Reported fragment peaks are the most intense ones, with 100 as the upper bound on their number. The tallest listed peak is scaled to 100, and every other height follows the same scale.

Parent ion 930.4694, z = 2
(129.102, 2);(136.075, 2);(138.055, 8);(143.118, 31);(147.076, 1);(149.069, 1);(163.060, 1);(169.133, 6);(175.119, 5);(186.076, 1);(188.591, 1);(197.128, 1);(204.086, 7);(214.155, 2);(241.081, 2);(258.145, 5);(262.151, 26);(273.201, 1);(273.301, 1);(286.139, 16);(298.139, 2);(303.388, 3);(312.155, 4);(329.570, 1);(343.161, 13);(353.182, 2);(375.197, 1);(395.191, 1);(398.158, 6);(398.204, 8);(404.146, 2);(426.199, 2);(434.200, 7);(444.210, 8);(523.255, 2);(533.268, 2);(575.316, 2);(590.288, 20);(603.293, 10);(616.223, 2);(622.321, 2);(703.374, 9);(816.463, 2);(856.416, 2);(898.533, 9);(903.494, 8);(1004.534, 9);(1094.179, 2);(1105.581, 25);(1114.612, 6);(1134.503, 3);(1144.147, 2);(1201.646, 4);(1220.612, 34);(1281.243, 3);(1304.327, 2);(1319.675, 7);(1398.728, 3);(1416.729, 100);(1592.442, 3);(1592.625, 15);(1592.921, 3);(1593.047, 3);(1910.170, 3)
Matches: {"(cam)-LDGTPVDTTSLIGVGDSR": "70%"}
Measured neutral mass: 1858.924 Da
Peak annotations: 143.118 a1, 169.133 internal PV-CO, 175.119 y1, 197.128 internal PV, 258.145 a2, 262.151 y2, 286.139 b2, 312.155 internal PVD, 343.161 b3, 426.199 b4-H2O, 434.200 y4, 444.210 b4, 523.255 b5-H2O, 533.268 y5, 590.288 y6, 622.321 b6-H2O, 703.374 y7, 816.463 y8, 903.494 y9, 1004.534 y10, 1105.581 y11, 1220.612 y12, 1319.675 y13, 1398.728 y14-H2O, 1416.729 y14

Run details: Organism(s): Schistosoma mansoni. Sample conditions: material: esophageal fragment of adult worm; time: adult, 45 days after mouse infection. Proteins were proteolysed with trypsin. Instrument of acquisition: Q Exactive HF.